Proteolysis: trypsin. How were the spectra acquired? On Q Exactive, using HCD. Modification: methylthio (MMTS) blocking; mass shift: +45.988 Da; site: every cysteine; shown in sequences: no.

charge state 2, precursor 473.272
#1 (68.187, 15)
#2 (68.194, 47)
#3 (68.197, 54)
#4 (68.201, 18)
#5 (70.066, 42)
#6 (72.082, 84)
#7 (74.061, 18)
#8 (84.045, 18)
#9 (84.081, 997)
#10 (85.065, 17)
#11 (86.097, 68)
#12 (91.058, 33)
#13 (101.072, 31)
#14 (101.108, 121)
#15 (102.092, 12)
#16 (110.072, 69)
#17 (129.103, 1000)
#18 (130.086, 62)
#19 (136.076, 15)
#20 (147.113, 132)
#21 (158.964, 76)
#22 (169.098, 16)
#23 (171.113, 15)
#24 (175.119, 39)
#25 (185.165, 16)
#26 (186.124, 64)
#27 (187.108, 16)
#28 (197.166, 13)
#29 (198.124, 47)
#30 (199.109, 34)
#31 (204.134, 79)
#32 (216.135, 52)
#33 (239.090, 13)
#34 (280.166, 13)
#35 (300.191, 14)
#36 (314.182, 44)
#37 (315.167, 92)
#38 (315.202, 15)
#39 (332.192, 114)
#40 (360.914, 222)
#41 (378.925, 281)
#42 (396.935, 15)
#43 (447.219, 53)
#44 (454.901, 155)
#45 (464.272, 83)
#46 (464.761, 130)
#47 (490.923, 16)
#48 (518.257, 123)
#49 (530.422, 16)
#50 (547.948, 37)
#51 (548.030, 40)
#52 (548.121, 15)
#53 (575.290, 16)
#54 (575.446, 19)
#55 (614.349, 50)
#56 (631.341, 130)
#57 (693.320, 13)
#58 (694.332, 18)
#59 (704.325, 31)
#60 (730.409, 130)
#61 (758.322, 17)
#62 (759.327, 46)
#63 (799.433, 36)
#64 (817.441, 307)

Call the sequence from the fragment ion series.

The neutral mass calculated from the precursor m/z 473.272 and charge 2+ is 944.529 Da.

Stepping through the y ions from the C-terminus, beginning from water plus a proton (19.018):
y1 147.113: +128.095 = K
y2 204.134: +57.021 = G
y3 332.192: +128.058 = Q
y4 447.219: +115.027 = D
y5 518.257: +71.038 = A
y6 631.341: +113.084 = L/I
y7 730.409: +99.068 = V
y8 817.441: +87.032 = S
What is left from the last y ion to MH+: 128.10 = K

b series | from N-terminus | start H+ (1.007):
b2 216.135: +215.128 = a gap consistent with K + S
b3 315.202: +99.067 = V
b 614.349: +299.147 = a gap consistent with L/I + W
b 799.433: +185.084 = a gap consistent with A + N, or G + Q
Going from the last b ion to the whole peptide (MH+ minus water): 128.09 = K

The matching sequence is KSVLADQGK, which has a calculated mass of 944.529 Da. Caveat: nothing in these steps tells L from I.

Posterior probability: 99%
Peaks accounted for: 147.11 y1+, 204.13 y2+, 332.19 y3+, 447.22 y4+, 518.26 y5+, 631.34 y6+, 730.41 y7+, 817.44 y8+, 216.14 b2+, 315.20 b3+, 614.35 b6+, 799.43 b8+, 129.10 y1-H2O+, 130.09 y1-NH3+, 186.12 y2-H2O+, 187.11 y2-NH3+, 314.18 y3-H2O+, 315.17 y3-NH3+, 198.12 b2-H2O+, 199.11 b2-NH3+, 101.11 a1+, 464.76 precursor-NH3++, 300.19 int SVL, 72.08 imm(V), 84.05 imm(Q-NH3), 84.08 imm(K-NH3), 86.10 imm(L/I), 101.07 imm(Q)